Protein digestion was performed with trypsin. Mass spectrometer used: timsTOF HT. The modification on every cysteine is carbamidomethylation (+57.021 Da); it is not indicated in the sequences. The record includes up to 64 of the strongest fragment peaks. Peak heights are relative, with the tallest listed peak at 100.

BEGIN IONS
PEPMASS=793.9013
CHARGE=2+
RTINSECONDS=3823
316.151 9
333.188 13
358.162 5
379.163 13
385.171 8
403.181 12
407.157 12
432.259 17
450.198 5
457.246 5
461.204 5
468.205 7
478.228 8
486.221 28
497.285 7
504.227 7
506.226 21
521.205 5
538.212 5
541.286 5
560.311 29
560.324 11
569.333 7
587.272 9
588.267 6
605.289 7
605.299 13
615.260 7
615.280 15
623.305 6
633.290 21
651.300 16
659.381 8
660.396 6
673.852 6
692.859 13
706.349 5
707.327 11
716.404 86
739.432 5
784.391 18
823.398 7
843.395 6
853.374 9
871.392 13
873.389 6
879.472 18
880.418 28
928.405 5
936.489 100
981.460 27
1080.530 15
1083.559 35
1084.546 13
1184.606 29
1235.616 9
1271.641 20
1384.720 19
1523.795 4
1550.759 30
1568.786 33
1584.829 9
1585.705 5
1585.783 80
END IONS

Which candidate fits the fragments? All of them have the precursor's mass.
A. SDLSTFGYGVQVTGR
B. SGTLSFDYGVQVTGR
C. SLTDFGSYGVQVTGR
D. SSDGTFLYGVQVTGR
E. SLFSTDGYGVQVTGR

A

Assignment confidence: 99%
Peak annotations:
- b3, 316.151
- y3, 333.188
- b4-H2O, 385.171
- b4, 403.181
- y4, 432.259
- b5-H2O, 486.221
- b5, 504.227
- y5, 560.311
- a6, 623.305
- b6-H2O, 633.290
- b6, 651.300
- y6, 659.381
- y13 2+, 692.859
- y7, 716.404
- b8-H2O, 853.374
- b8, 871.392
- y8, 879.472
- b9, 928.405
- y9, 936.489
- y10, 1083.559
- y11, 1184.606
- y12, 1271.641
- y13, 1384.720